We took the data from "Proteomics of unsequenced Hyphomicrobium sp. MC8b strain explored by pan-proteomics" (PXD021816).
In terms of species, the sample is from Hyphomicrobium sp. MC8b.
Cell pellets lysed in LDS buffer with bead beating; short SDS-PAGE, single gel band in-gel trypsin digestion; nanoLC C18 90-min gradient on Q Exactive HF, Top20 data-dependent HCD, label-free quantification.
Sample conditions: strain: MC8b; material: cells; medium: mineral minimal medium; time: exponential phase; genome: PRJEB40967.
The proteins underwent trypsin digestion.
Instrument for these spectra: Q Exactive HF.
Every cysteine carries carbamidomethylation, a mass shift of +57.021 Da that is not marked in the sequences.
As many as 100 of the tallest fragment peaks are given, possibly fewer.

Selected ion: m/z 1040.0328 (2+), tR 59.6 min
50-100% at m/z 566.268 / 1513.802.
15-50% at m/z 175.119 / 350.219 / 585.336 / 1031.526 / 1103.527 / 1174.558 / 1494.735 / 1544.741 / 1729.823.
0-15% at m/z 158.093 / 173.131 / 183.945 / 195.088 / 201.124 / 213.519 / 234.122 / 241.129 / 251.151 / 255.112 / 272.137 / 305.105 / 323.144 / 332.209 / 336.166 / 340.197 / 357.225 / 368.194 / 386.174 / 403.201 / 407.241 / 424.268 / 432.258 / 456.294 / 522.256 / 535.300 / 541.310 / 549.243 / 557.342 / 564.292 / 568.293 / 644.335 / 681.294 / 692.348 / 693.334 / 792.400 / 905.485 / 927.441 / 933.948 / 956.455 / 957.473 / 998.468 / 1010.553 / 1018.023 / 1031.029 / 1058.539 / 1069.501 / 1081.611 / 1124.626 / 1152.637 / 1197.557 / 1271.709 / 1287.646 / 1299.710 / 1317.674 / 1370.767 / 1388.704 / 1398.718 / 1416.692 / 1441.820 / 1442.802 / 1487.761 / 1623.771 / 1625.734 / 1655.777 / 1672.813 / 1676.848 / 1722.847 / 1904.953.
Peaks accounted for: 175.12 -> y1 | 403.20 -> y4 | 566.27 -> y5 | 681.29 -> y6 | 927.44 -> y8 | 998.47 -> y9 | 1069.50 -> y10 | 1197.56 -> y11 | 1494.74 -> y14 | 1623.77 -> y15 | 1722.85 -> y16 | 201.12 -> b2 | 357.23 -> b3 | 456.29 -> b4 | 585.34 -> b5 | 1010.55 -> b9 | 1081.61 -> b10 | 541.31 -> b10^2 | 1152.64 -> b11 | 1299.71 -> b12 | 1513.80 -> b14 | 1676.85 -> b15 | 1904.95 -> b18 | 158.09 -> y1-17 | 272.14 -> y2-17 | 386.17 -> y4-17 | 549.24 -> y5-17 | 340.20 -> b3-17 | 173.13 -> a2 | 557.34 -> a5 | 1271.71 -> a12 | 1031.03 -> precursor-18^2 | 1031.53 -> precursor-17^2
Best candidate: VTRVEPSLQAAFVDYGGNR
Certainty: 99%
Matched intensity: 58% | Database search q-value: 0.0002 | Stretches of unproven order: V1-T2, P6-L8, G16-N18